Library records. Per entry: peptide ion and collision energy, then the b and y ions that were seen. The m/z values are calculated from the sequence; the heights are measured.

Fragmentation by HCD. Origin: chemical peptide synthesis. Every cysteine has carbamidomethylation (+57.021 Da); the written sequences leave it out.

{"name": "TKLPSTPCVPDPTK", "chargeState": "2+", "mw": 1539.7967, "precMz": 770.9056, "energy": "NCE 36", "peakList": {"147.113": [34, "y1"],"230.150": [85, "b2"],"248.160": [15, "y2"],"343.234": [79, "b3"],"345.213": [75, "y3"],"457.226": [11, "y8^2+"],"460.240": [6, "y4"],"557.293": [100, "y5"],"599.792": [6, "y11^2+"],"656.361": [6, "y6"],"913.445": [68, "y8"],"1014.492": [17, "y9"],"1101.525": [19, "y10"],"1198.577": [74, "y11"],"1311.661": [4, "y12"]}}

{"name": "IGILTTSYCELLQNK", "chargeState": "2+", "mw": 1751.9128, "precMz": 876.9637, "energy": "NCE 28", "peakList": {"147.113": [31, "y1"],"171.113": [20, "b2"],"261.156": [21, "y2"],"284.197": [100, "b3"],"389.214": [29, "y3"],"397.281": [18, "b4"],"502.298": [20, "y4"],"791.911": [21, "y13^2+"],"904.456": [41, "y7"],"1067.519": [37, "y8"],"1154.551": [54, "y9"],"1255.599": [83, "y10"],"1356.646": [98, "y11"],"1469.730": [26, "y12"]}}

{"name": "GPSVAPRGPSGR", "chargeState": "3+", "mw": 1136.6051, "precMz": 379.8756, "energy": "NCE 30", "peakList": {"155.081": [12, "b2"],"175.119": [4, "y1"],"242.114": [3, "b3"],"363.704": [13, "y7^2+"],"399.222": [38, "y8^2+"],"448.757": [26, "y9^2+"],"473.247": [2, "y5"],"492.273": [100, "y10^2+"]}}

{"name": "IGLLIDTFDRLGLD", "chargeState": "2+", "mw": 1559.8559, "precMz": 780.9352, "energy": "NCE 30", "peakList": {"134.045": [3, "y1"],"171.113": [11, "b2"],"247.129": [4, "y2"],"284.197": [74, "b3"],"397.281": [43, "b4"],"510.365": [5, "b5"],"573.336": [11, "y5"],"582.798": [7, "y10^2+"],"688.362": [5, "y6"],"835.431": [10, "y7"],"936.479": [20, "y8"],"1051.505": [100, "y9"],"1164.589": [49, "y10"],"1277.674": [12, "y11"]}}

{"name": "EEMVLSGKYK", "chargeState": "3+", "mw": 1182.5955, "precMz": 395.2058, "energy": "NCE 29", "peakList": {"147.113": [9, "y1"],"248.150": [2, "y4^2+"],"259.092": [7, "b2"],"291.666": [22, "y5^2+"],"310.176": [24, "y2"],"348.208": [26, "y6^2+"],"390.133": [4, "b3"],"397.742": [9, "y7^2+"],"438.271": [6, "y3"],"463.262": [2, "y8^2+"],"495.293": [27, "y4"],"582.325": [100, "y5"],"695.409": [68, "y6"],"794.477": [14, "y7"]}}

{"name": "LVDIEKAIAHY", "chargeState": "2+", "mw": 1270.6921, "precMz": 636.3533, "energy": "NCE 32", "peakList": {"182.081": [100, "y1"],"213.160": [38, "b2"],"319.140": [53, "y2"],"328.187": [66, "b3"],"390.177": [27, "y3"],"472.764": [12, "y8^2+"],"503.261": [11, "y4"],"530.277": [47, "y9^2+"],"545.816": [33, "b10^2+"],"574.298": [33, "y5"],"579.811": [31, "y10^2+"],"702.393": [33, "y6"],"769.445": [24, "b7"],"831.436": [46, "y7"],"944.520": [15, "y8"],"953.567": [21, "b9"],"1059.547": [87, "y9"]}}

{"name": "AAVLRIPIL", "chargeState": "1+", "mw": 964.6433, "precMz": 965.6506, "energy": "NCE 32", "peakList": {"242.150": [25, "b3"],"342.239": [19, "y3"],"355.234": [16, "b4"],"455.323": [6, "y4"],"511.335": [100, "b5"],"611.424": [6, "y5"],"624.419": [50, "b6"],"834.556": [18, "b8"]}}

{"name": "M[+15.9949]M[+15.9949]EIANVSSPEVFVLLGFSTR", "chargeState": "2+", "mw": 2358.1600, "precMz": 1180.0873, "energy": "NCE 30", "peakList": {"175.119": [12, "y1"],"295.078": [64, "b2"],"363.199": [14, "y3"],"424.121": [89, "b3"],"537.205": [71, "b4"],"567.289": [74, "y5"],"608.242": [28, "b5"],"680.373": [30, "y6"],"722.285": [30, "b6"],"793.457": [38, "y7"],"821.353": [34, "b7"],"1039.594": [16, "y9"],"1138.662": [14, "y10"],"1364.757": [94, "y12"],"1451.789": [38, "y13"],"1538.821": [100, "y14"],"1637.890": [24, "y15"],"1822.970": [14, "y17"]}}

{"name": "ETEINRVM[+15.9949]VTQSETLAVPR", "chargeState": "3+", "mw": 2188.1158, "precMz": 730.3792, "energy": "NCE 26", "peakList": {"175.119": [33, "y1"],"231.098": [24, "b2"],"272.172": [55, "y2"],"371.240": [35, "y3"],"442.277": [58, "y4"],"544.774": [16, "b9^2+"],"555.361": [52, "y5"],"595.298": [15, "b10^2+"],"656.409": [84, "y6"],"674.350": [15, "y12^2+"],"702.843": [16, "b12^2+"],"767.364": [15, "b13^2+"],"785.452": [25, "y7"],"842.437": [17, "b7"],"858.957": [83, "y15^2+"],"872.484": [100, "y8"],"915.499": [22, "y16^2+"],"980.020": [44, "y17^2+"],"989.472": [31, "b8"],"1000.542": [42, "y9"],"1030.544": [17, "y18^2+"],"1088.541": [21, "b9"],"1101.590": [22, "y10"],"1189.588": [14, "b10"]}}